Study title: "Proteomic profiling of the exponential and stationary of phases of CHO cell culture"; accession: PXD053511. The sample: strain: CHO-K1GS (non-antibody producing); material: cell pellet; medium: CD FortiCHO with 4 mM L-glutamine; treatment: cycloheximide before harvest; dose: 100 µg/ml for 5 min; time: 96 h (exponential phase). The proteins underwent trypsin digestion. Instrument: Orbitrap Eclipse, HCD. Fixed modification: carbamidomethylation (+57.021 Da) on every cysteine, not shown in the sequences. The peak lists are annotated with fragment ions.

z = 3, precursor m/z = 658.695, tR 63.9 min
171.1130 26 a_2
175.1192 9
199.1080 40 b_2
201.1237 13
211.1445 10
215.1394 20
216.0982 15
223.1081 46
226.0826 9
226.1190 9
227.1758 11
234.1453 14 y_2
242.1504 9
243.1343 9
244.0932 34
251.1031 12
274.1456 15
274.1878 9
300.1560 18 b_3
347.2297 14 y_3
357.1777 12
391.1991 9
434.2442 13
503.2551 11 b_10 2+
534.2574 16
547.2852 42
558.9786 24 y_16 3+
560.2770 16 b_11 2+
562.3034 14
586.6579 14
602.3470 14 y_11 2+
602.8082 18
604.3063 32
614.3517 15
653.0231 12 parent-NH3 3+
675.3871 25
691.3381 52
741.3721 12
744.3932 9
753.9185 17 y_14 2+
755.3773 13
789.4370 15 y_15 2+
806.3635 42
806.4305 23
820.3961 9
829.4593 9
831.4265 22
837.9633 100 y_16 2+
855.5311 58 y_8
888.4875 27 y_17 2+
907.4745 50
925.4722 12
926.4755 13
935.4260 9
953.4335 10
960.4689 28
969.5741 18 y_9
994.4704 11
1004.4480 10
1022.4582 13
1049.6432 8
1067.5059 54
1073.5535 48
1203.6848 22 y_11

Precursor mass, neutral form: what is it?
1973.063 Da, calculated as (m/z − 1.00728) × 3.

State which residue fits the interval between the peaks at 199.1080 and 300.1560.
They sit 101.0480 apart, and that matches threonine (T) (residue mass 101.0477).

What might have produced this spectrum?
TPTPATTTPHNPLANILSK
Match probability: 0.99
Next best: n/a
Likely also present: SYCTMIQGMVK (2+, m/z 659.31): b_2 251.1031, y_4 434.2442, y_5 562.3034, y_6 675.3871, y_7 806.4305, y_8 907.4745, y_9 1067.5059